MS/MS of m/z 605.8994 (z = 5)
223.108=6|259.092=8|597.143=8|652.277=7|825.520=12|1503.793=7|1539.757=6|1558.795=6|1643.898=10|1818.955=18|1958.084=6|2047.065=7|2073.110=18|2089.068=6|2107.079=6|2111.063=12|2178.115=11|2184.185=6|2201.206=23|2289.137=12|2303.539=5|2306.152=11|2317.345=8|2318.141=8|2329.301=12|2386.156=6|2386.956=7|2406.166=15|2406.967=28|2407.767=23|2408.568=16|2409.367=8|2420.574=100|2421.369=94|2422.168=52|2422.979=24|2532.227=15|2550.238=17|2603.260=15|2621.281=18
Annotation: {"b21": 2621.281, "b20": 2550.238, "b20-H2O": 2532.227, "b21-H2O": 2603.260, "b18-H2O": 2289.137, "b17": 2178.115, "y2-H2O": 259.092, "b5": 652.277, "b16": 2107.079, "b16-H2O": 2089.068}
Call: HNERDRRIYANMFKKFAEQDAKEE
How sure: tentative
Observed mass: 3024.461 Da

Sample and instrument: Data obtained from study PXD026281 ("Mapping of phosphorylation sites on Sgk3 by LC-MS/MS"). Species sampled: Homo sapiens. Sample details: strain: HEK 293T cells (expression host); material: purified recombinant Sgk3 protein; extract: GluC digest. Protease for the digest: Glu-C. For these measurements the instrument was Q Exactive. Peaks come from MaxQuant's processed lists, in which most multiply charged fragments are given as 1+.